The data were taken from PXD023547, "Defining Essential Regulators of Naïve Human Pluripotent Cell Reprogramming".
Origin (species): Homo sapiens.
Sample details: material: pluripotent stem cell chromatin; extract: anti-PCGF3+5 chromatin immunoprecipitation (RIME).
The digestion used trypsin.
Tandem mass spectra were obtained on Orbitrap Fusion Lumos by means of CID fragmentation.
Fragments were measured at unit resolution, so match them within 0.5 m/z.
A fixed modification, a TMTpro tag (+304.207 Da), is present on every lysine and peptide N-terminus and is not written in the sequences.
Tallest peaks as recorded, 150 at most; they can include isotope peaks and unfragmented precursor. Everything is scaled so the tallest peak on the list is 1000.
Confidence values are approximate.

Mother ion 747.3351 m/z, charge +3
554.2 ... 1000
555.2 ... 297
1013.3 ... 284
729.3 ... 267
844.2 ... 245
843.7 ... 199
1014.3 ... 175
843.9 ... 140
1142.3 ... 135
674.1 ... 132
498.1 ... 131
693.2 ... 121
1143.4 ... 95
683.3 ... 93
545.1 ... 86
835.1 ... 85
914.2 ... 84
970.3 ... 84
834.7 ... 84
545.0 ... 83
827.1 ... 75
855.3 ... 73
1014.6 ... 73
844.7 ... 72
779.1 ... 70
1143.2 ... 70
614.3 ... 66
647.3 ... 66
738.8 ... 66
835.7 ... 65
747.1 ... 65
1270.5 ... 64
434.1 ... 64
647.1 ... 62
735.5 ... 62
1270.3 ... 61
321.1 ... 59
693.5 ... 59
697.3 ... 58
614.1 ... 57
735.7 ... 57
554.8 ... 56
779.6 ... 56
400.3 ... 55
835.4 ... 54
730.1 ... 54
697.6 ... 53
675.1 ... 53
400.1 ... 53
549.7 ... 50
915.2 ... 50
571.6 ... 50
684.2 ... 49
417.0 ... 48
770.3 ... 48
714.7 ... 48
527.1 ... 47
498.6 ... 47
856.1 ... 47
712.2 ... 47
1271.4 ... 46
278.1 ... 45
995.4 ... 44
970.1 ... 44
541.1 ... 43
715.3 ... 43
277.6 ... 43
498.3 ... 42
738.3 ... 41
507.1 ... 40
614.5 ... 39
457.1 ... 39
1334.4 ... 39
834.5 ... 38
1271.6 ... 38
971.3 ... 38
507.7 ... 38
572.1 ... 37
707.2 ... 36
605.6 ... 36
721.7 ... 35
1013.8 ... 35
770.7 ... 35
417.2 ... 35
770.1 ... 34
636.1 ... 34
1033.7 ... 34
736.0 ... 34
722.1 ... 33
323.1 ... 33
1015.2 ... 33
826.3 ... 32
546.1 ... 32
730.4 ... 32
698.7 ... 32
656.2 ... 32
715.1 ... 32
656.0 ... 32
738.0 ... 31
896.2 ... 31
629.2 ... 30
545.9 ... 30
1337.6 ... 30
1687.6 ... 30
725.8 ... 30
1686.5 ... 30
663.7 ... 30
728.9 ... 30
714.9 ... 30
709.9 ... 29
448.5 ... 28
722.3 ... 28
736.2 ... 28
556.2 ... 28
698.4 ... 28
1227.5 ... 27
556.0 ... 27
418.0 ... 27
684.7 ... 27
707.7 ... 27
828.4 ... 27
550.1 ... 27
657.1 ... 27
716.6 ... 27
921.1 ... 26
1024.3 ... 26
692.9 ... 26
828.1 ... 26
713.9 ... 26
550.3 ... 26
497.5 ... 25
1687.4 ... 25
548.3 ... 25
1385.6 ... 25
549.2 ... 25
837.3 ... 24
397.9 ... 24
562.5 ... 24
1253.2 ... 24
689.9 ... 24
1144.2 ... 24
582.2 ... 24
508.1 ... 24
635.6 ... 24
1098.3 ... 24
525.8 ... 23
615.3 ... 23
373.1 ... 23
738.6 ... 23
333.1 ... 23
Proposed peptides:
1. EDYDSVEQDGDEPGPQR | 99%
Formula: C86[13C]7H139N23[15N]2O39 | Calculated mass: 2238.9838 Da | Error: -0.1 ppm | Matched intensity: 33% | Backbone bonds with an ion: 12 of 16 | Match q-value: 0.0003 | Protein match: RNA-binding protein 8A (RBM8A, Q9Y5S9) | Species: Homo sapiens
Labelled peaks:
400.1  y3
457.1  y4
554.2  y5
683.3  y6
855.3  y8
970.3  y9
1098.3  y10
1227.5  y11
434.1  b1
712.2  b3
827.1  b4
914.2  b5
1013.3  b6
1142.3  b7
1270.5  b8
1385.6  b9
693.2  b9^2
1686.5  b12
844.2  b12^2
834.7  b12-H2O^2
828.1  b4 M+1
915.2  b5 M+1
971.3  y9 M+1
1143.2  b7 M+1
1271.4  b8 M+1
1687.4  b12 M+1